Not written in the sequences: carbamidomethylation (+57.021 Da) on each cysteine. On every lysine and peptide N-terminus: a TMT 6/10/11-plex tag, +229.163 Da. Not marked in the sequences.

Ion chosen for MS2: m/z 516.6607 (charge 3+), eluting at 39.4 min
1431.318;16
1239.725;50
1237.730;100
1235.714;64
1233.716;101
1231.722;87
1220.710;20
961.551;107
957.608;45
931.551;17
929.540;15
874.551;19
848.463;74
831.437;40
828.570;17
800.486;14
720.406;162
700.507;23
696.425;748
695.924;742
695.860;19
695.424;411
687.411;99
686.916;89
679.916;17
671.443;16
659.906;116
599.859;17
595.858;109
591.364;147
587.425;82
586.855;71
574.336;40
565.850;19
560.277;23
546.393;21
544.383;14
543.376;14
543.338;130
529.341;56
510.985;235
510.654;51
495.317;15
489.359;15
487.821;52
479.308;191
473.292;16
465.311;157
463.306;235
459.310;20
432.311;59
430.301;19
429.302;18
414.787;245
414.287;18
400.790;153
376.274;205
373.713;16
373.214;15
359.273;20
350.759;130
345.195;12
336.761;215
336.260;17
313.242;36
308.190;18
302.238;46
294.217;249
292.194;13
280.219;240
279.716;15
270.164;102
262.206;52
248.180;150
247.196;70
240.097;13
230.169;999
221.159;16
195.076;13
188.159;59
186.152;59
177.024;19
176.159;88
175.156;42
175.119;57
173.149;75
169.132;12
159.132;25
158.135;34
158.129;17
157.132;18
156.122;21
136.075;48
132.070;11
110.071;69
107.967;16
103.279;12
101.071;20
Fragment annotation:
  376.27 y1 +K
  463.31 y2 +S
  591.36 y3 +Q
  720.41 y4 +E
  848.46 y5 +Q
  961.55 y6 +L
  587.43 b1 +K
  294.22 b1++
  700.51 b2 +L
  350.76 b2++
  828.57 b3 +Q
  414.79 b3++
  957.61 b4 +E
  479.31 b4++
  543.34 b5++ +Q
  586.86 b6++ +S
  574.34 y3-NH3
  831.44 y5-NH3
  510.65 parent-H2O+++
  510.99 parent-NH3+++
  101.07 imm. Q
  230.17 tag ion
Best hit: KLQEQSK
Posterior probability: 99%
Mods: only the fixed ones | Chemical formula: C60[13C]12H125N14[15N]3O19 | Theoretical neutral mass: 1546.9651 Da | Share of listed intensity explained: 40% | Bond coverage: 6 of 6 | Order taken from the database: none

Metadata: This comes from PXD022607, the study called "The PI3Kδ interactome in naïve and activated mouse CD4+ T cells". The sample was prepared from Mus musculus. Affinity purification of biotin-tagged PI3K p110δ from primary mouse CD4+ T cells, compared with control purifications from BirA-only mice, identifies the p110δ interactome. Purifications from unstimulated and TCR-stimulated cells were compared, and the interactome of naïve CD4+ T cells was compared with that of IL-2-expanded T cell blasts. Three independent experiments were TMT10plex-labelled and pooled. The sample: material: CD4+ T cell blasts; extract: streptavidin affinity purification; mixed: p110δ-AviTag vs control pull-down, unstimulated vs TCR-stimulated. The protease used was trypsin. Setup: Q Exactive Plus, HCD.